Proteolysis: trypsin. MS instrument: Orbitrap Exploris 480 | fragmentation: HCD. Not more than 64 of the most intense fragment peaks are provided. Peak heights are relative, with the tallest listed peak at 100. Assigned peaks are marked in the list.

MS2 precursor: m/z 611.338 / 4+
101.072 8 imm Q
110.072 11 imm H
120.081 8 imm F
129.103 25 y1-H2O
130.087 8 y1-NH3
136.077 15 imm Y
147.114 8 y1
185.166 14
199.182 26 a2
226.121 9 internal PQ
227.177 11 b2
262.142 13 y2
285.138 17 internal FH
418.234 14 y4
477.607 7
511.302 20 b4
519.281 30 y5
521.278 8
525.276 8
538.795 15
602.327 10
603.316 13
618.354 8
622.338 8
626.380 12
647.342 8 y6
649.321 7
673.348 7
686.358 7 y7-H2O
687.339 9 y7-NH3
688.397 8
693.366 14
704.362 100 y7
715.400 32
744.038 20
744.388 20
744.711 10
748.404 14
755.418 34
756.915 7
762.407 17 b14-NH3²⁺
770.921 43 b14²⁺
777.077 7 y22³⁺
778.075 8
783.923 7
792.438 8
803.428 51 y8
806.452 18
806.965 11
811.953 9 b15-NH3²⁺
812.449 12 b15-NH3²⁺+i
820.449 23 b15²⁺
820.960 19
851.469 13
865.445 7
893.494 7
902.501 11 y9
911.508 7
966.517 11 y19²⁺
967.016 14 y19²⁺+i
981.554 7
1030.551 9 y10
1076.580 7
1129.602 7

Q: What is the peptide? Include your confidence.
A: LLFHPQTGKLYGGQVVGQTGVDK
P(correct): 99%
Close rivals: none close

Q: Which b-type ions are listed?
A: b2, b4, b14 and b15.

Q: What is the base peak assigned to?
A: The signal at m/z 704.362 is annotated y7: the last 7 residues (GQTGVDK), charge 1+.

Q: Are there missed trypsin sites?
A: 1 missed, following K9.

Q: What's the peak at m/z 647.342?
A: The peak at m/z 647.342 comes from y6, that is, the last 6 residues (QTGVDK), charge 1+.